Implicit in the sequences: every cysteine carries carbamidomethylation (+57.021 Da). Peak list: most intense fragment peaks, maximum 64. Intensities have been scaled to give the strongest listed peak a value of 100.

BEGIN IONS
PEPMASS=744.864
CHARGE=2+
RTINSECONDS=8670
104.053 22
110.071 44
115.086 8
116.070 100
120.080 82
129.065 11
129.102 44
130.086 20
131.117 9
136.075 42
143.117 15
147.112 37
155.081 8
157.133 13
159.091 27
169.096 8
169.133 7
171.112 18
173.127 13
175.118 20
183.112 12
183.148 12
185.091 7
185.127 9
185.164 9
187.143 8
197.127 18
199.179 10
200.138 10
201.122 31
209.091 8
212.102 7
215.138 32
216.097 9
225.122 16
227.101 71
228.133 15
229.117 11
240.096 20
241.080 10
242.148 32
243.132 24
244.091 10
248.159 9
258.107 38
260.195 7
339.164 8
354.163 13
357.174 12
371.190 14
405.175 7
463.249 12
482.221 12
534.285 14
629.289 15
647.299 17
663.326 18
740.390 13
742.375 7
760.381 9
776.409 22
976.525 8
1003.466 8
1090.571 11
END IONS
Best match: EIEQFLENLQEP
ID confidence: 90%
Also possible: -
Elemental formula: C66H101N15O24
Matched intensity: 37%
Bonds covered: 5 of 11
Neutral mass: 1487.713 Da
Fragment assignments: y1 +P (116.070), b2 +EI (243.132), b5 +EQF (647.299), b6 +L (760.381), b8 +EN (1003.466), y2-H2O (227.101), b2-H2O (225.122), b3-H2O (354.163), b4-H2O (482.221), b5-H2O (629.289), b6-H2O (742.375), a2 (215.138), int. LEN-H2O (339.164), int. LEN (357.174), int. IEQ (371.190), int. EQF (405.175), imm F (120.080)

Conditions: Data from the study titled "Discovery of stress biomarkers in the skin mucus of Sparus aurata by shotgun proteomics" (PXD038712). Species sampled: Sparus aurata. Sample details: material: skin mucus; treatment: hypoxia. For digestion, trypsin was used. Measurements were performed with Q Exactive as the instrument.